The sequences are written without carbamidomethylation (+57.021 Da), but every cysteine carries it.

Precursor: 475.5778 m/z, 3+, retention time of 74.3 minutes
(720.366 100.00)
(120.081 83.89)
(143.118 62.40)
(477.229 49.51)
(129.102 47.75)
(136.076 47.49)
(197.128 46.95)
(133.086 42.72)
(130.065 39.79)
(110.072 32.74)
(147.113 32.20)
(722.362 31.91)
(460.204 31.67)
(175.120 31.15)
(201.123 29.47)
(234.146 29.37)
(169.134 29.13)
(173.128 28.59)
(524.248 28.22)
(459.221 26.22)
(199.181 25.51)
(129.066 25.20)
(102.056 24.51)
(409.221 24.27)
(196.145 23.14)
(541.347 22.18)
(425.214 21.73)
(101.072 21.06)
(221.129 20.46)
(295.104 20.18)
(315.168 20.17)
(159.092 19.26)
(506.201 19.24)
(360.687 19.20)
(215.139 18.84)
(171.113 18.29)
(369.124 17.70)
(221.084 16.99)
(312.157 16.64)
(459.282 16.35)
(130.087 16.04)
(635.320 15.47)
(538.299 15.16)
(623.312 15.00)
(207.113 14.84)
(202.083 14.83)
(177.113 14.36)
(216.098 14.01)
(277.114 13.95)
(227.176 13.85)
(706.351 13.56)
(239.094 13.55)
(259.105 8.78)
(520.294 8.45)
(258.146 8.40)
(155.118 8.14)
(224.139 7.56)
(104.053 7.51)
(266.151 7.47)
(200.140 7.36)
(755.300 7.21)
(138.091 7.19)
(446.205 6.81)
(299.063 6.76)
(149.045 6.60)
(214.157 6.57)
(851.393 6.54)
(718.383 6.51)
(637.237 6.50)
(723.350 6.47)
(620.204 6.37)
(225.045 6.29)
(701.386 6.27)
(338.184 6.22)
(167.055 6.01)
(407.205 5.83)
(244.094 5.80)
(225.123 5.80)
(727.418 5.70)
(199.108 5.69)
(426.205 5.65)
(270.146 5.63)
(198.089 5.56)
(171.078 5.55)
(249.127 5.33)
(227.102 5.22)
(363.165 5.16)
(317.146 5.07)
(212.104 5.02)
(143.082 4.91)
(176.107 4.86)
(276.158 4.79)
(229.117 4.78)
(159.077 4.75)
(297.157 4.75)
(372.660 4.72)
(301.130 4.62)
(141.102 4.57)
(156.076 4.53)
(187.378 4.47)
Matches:
1. AVFTNTAPVDAYR | 99%
Chemical formula: C64H97N17O20
Calculated monoisotopic mass: 1423.7096 Da
Precursor error: +1.4 ppm
Explained intensity: 27%
Bonds covered: 7 of 12
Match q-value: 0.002
Fragment annotation:
720.366  y6+
120.081  F immonium
143.118  a2+
136.076  Y immonium
175.120  y1+
524.248  y4+
409.221  y3+
360.687  y6++
171.113  b2+
312.157  y5++
623.312  y5+
338.184  y2+
270.146  int. TAP
363.165  int. FTN
317.146  int. TNT

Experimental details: Digested with trypsin. For these measurements the instrument was Q Exactive HF and fragmentation was done by HCD.